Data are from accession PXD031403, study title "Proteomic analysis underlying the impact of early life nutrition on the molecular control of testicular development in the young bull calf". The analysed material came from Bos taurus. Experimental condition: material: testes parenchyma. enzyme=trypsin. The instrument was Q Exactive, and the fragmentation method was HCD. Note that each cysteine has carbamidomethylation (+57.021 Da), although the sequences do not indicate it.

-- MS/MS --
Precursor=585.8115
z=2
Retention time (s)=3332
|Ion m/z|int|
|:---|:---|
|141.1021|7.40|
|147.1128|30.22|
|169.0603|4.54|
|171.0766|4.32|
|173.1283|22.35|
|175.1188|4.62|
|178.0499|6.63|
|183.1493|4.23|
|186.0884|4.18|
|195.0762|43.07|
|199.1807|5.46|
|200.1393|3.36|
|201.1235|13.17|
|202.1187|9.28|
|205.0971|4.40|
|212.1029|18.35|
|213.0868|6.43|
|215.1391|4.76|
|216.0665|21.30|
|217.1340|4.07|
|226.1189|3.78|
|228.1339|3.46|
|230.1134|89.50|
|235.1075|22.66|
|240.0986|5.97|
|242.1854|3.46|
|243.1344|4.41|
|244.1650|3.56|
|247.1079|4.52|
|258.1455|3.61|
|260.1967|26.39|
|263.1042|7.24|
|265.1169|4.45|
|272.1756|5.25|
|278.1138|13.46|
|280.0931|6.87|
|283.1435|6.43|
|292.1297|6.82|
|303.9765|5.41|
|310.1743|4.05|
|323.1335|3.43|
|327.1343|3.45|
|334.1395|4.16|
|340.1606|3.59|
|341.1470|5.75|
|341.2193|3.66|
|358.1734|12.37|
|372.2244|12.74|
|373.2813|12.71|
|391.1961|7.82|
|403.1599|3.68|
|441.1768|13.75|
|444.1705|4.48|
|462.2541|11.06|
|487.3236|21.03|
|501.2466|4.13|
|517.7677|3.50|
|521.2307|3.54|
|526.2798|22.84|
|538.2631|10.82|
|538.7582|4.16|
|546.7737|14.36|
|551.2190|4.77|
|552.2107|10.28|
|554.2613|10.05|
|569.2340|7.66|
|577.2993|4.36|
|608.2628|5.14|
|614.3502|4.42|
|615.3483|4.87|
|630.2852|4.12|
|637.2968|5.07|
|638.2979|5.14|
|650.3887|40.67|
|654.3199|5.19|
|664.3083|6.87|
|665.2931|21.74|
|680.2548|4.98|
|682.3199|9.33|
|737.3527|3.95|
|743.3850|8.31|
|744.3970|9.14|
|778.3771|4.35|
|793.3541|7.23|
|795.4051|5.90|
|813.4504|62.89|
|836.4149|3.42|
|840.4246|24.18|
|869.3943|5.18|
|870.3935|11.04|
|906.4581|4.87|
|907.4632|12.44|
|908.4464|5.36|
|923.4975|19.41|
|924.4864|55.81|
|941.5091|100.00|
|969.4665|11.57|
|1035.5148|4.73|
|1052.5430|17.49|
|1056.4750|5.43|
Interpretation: TQQYYNILK (prob. 99%)
Modified residues: none
Chemical formula: C54H83N13O16
Share of listed intensity explained: 51%
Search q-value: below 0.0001
From protein: Medium-chain acyl-CoA ligase ACSF2, mitochondrial (ACSF2, Q17QJ1)
Organism: Bos taurus
Neutral mass: 1169.608 Da
Peak identities: 147.11 -> y1, 200.14 -> int. NI-CO, 202.12 -> a2, 212.10 -> b2-H2O, 213.09 -> b2-NH3, 228.13 -> int. NI, 230.11 -> b2, 242.19 -> y2-H2O, 244.17 -> y4^2, 260.20 -> y2, 278.11 -> int. YN, 292.13 -> int. QY, 327.13 -> int. YY, 340.16 -> b3-H2O, 341.15 -> b3-NH3, 341.22 -> int. NIL, 358.17 -> b3, 373.28 -> y3, 391.20 -> int. YNI, 441.18 -> int. YYN, 487.32 -> y4, 521.23 -> b4, 554.26 -> int. YYNI, 569.23 -> int. QYYN, 577.30 -> p-NH3^2, 650.39 -> y5, 813.45 -> y6, 924.49 -> y7-NH3, 941.51 -> y7, 1052.54 -> y8-NH3